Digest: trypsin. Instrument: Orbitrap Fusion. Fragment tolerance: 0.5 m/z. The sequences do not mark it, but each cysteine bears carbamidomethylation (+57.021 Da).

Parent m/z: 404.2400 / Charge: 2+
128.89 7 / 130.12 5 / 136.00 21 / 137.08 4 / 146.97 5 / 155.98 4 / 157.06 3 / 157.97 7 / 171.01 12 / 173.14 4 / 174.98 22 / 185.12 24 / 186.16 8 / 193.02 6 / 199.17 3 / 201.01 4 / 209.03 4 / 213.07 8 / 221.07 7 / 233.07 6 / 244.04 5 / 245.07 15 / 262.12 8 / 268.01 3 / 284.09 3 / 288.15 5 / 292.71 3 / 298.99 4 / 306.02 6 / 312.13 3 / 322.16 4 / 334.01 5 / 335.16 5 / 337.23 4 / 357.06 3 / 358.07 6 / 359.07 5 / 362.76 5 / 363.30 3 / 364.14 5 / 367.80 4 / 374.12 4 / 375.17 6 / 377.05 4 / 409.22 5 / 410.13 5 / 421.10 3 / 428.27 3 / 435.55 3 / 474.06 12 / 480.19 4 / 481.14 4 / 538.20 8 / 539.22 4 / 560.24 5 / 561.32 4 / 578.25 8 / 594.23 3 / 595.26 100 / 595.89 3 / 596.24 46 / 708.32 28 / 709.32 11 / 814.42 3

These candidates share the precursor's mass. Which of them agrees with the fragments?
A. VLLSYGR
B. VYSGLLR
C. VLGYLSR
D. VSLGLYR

Choose C, VLGYLSR. Matching b and y ions: 4 for A, 3 for B, 7 for C and 3 for D.

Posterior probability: 99%
Fragment annotation: 595.26 is y5, 708.32 is y6, 185.12 is a2, 174.98 is y1, 136.00 is immonium Y, 245.07 is y2-NH3, 709.32 is y6 iso1, 578.25 is y5-NH3, 213.07 is b2, 538.20 is y4, 262.12 is y2, 375.17 is y3, 244.04 is y2-H2O